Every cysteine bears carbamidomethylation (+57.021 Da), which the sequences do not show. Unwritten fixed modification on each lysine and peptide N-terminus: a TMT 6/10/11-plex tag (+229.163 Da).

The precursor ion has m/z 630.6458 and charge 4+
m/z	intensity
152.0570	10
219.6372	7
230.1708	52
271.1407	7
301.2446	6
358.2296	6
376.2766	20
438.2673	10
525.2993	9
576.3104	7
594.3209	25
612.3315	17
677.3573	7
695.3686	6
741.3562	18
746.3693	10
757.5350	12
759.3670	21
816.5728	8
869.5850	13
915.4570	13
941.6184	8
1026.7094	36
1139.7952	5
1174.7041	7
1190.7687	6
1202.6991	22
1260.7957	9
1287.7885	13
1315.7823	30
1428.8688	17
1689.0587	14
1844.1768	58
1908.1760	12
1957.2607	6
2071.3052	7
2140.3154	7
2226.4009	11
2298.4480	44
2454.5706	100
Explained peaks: y1 = 376.2766, b3 = 757.5350, b5 = 941.6184, b7 = 1202.6991, b8 = 1315.7823, b9 = 1428.8688, y3-CH4SO = 816.5728, y5-CH4SO = 1026.7094, y6-CH4SO = 1139.7952, a7 = 1174.7041, a8 = 1287.7885, whole tag = 230.1708
Putative peptide: GLKPSCTIIPLM[+15.9949]KK selected as M+1 - medium
Measured neutral mass: 2518.554 Da (M+1 peak)

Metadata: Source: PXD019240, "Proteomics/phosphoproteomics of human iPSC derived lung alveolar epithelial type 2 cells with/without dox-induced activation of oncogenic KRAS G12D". The sample comes from Homo sapiens. Sample details: strain: iPSC line with NKX2-1 GFP and SFTPC tdTomato reporters; material: iPSC-derived alveolar epithelial type 2 cells; genotype: doxycycline-inducible KRAS G12D in AAVS1; extract: phosphopeptide enrichment; tmt mix: doxycycline vs vehicle. The digest was prepared with trypsin. Instrument of acquisition: Q Exactive HF-X. Peaks come from MaxQuant's processed lists, in which most multiply charged fragments are given as 1+.